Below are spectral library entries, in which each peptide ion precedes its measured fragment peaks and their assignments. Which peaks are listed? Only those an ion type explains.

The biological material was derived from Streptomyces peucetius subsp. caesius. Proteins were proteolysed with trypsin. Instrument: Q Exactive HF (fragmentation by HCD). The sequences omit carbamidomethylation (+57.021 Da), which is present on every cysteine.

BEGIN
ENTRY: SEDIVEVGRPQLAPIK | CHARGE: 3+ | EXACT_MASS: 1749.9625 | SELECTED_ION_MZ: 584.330
m/z,相対強度,帰属
129.102,36.7,y1-H2O
130.087,32.0,y1-NH3
147.113,49.1,y1
189.087,84.7,a2
217.082,62.5,b2
260.196,9.5,y2
332.109,100.0,b3
357.251,50.1,y3
417.201,13.6,a4
428.285,9.3,y4
445.193,8.2,b4
539.837,12.5,y10++
604.363,32.0,y11++
653.897,47.5,y12++
767.953,14.3,y14++
768.452,17.1,y14++ isotope
979.602,10.2,y9
1078.666,11.3,y10
1207.705,8.8,y11
END
Certainty: 0.99

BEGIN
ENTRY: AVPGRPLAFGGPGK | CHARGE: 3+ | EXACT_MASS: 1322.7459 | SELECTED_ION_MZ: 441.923
m/z,相対強度,帰属
120.081,36.4,imm F
129.103,28.3,y1-H2O
130.087,15.5,y1-NH3
143.118,100.0,a2
147.113,15.6,y1
171.113,24.5,b2
204.134,10.7,y2
250.154,10.2,b3-H2O
301.187,25.9,y3
311.183,8.9,internal PGR
358.208,10.7,y4
385.221,16.0,y12+++
415.230,26.9,y5
521.320,6.5,internal PGRPL
528.800,15.6,y11++
562.299,13.5,y6
577.328,35.1,y12++
592.358,15.5,internal PGRPLA
843.470,7.3,y9
END
Certainty: 0.99

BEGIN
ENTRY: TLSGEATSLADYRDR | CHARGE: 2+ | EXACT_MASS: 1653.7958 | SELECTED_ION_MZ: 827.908
m/z,相対強度,帰属
158.092,7.1,y1-NH3
175.119,100.0,y1
187.144,89.0,a2
215.139,33.0,b2
274.103,11.6,internal SGE
290.147,9.5,y2
302.171,6.2,b3
341.184,6.2,b4-H2O
345.142,6.3,internal SGEA
435.199,24.7,internal DYR
470.226,8.9,b5-H2O
488.236,7.8,b5
541.262,13.4,b6-H2O
559.273,8.2,b6
584.293,29.1,y10++
591.300,40.5,y4-H2O
592.285,21.4,y4-NH3
609.311,66.8,y4
642.310,8.2,b7-H2O
677.330,11.1,y12++
707.312,11.3,y5-NH3
720.840,37.4,y13++
724.339,6.9,y5
777.378,14.9,y14++
778.354,20.1,y6-NH3
795.373,8.4,y6
818.899,39.6,p-H2O++
891.436,10.4,y7-NH3
978.460,15.2,y8-NH3
995.487,6.4,y8
1046.506,10.0,b11
1079.514,20.1,y9-NH3
1096.545,6.7,y9
1150.544,17.9,y10-NH3
1423.651,19.4,y13-NH3
1480.699,40.2,b14
END
Certainty: 0.98

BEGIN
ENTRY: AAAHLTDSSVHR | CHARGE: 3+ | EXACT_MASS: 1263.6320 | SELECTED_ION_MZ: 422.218
m/z,相対強度,帰属
110.072,85.1,imm H
115.087,46.9,a2
143.081,27.1,b2
175.120,100.0,y1
209.104,42.8,internal AH
280.141,16.9,internal AAH
294.169,18.0,y2-H2O
312.178,97.0,y2
323.185,15.6,a4
351.180,58.5,b4
411.247,48.3,y3
498.278,44.3,y4
585.311,23.7,y5
700.337,18.6,y6
801.387,27.0,y7
END
Certainty: 0.99

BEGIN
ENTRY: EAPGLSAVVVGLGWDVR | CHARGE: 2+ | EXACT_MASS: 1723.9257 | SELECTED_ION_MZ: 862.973
m/z,相対強度,帰属
127.087,5.5,internal PG-CO
143.118,4.0,internal GL-CO
155.082,44.9,internal PG
171.113,3.4,internal GL
173.093,7.4,a2
175.119,20.2,y1
201.088,5.8,b2
257.161,3.6,y2-NH3
258.144,8.1,internal GLS
268.166,31.3,internal PGL
274.188,100.0,y2
280.130,8.3,b3-H2O
327.203,4.5,internal VGLG
337.150,10.8,b4-H2O
339.203,5.4,internal APGL
355.200,17.5,internal PGLS
357.215,5.8,internal SAVV
389.215,6.1,y3
426.235,26.3,internal PGLSA
450.233,9.6,b5-H2O
468.246,4.6,b5
525.304,27.4,internal PGLSAV
537.270,4.2,b6-H2O
575.295,4.2,y4
608.303,3.8,b7-H2O
632.315,18.8,y5
725.385,4.5,b8
745.396,8.8,y6
762.930,4.0,y15++
802.422,64.1,y7
824.447,3.3,b9
901.490,54.8,y8
1000.559,70.3,y9
1099.627,37.0,y10
1170.665,26.9,y11
1257.697,50.3,y12
1427.804,7.4,y14
END
Certainty: 0.99